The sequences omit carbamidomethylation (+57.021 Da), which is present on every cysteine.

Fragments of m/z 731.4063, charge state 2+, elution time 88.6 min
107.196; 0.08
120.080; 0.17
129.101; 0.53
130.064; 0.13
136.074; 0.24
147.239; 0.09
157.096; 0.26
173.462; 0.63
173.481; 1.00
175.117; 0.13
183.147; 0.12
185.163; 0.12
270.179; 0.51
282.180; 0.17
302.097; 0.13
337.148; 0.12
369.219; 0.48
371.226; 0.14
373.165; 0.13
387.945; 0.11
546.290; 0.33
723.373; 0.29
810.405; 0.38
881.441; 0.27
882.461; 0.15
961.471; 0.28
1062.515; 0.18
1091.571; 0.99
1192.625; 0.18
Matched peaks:
175.117 y1 +R
369.219 y3 +PP
723.373 y7
810.405 y8 +S
881.441 y9 +A
1091.571 y11 +PL
546.290 y11^2
1192.625 y12 +T
157.096 b1 +[+43.0058]-L
270.179 b2 +I
371.226 b3 +T
129.101 a1
282.180 int. PLA
Peptide call: [+43.0058]-LITPLASGPAEPPR - 85%
Modifications: carbamylation on the N-terminus
Precursor error: -0.5 ppm
Organism: Labeo rohita
Measured neutral mass: 1460.798 Da
Order not shown by the fragments: P4-L5, G8-E11

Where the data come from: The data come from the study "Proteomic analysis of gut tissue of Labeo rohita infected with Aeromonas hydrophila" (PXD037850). The sample derives from Labeo rohita. The sample: material: intestine tissue; treatment: vehicle (PBS injection); time: 48 hours post infection. The sample was digested using trypsin. Instrument and fragmentation method: Orbitrap Fusion, HCD.